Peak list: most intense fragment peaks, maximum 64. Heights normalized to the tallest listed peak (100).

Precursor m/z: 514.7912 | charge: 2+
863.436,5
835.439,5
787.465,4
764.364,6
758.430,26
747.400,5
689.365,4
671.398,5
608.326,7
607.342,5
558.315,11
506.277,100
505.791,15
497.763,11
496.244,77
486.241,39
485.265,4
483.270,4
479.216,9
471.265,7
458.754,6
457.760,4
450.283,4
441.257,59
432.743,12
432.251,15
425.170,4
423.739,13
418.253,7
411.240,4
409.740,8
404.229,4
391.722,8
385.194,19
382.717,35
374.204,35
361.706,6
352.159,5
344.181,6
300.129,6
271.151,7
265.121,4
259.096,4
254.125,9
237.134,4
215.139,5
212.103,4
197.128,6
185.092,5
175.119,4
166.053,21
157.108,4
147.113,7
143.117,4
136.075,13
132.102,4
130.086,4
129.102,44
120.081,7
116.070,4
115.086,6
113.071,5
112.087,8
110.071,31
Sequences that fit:
1. NRSIHRVF 99%
Calculated mass: 1027.5675 Da; Share of listed intensity explained: 40%; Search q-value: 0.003; Species: Homo sapiens; Neutral mass: 1027.568 Da; Residues the ladder does not order: N1-R2
Identified fragments:
110.071 immonium H
112.087 immonium R-NH3
120.081 immonium F
254.125 b(2)-NH3
271.151 b(2)
374.204 b(6)-NH3++
382.717 b(6)++
404.229 y(3)-NH3
423.739 b(7)-NH3++
432.251 b(7)++
471.265 b(4)
506.277 precursor-NH3++
558.315 y(4)
608.326 b(5)
671.398 y(5)
747.400 b(6)-NH3
758.430 y(6)

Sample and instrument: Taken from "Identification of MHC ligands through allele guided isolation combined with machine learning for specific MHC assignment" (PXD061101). Origin (species): Homo sapiens. Peptides analyzed as is, no protease digest. Fragment spectra were generated by HCD and measured on Q Exactive.